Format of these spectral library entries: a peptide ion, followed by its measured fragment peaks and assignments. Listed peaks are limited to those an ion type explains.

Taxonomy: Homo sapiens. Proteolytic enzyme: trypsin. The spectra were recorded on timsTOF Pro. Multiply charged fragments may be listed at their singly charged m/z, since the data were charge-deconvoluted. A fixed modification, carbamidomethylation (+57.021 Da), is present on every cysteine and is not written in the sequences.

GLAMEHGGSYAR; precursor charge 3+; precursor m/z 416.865
365.171 18 y(7)-H2O²⁺
420.689 8 b(9)²⁺
429.694 11 y(8)-H2O²⁺
438.701 17 y(8)²⁺
484.225 9 b(5)-H2O
504.220 28 y(9)²⁺
610.294 100 y(6)
747.352 58 y(7)
876.386 5 y(8)
1078.477 52 y(10)
Chance of being right: 0.99

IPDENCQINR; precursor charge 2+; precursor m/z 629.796
402.691 3 y(6)²⁺
455.209 2 b(4)
516.227 2 int(NCQI)
530.303 8 y(4)
690.337 7 y(5)
804.378 8 y(6)
933.425 9 y(7)
1048.454 15 y(8)
1128.466 2 y(9)-NH3
1145.499 100 y(9)
1258.587 83 prec
Chance of being right: 0.99